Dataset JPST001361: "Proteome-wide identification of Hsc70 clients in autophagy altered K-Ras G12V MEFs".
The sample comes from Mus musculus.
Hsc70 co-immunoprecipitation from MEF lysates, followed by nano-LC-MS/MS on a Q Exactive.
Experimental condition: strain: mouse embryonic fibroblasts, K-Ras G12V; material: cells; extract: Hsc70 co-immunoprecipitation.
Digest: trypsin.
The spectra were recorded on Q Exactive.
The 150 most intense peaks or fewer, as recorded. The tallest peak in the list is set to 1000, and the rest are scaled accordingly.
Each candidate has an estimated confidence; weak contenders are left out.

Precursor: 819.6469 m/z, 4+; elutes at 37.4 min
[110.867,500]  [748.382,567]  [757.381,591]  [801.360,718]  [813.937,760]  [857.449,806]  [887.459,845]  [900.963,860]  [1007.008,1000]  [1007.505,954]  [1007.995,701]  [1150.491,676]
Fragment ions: 801.36 y7, 1150.49 y10, 757.38 b15 2+, 813.94 b16 2+, 857.45 b17 2+, 900.96 b18 2+, 1007.01 b20 2+, 748.38 b15-H2O 2+, 1007.51 b20 2+ 13C
Proposed sequence: ATGRRPPSQSLTSSSLSSPDIFDSPSPEEDK
Reliability: 60%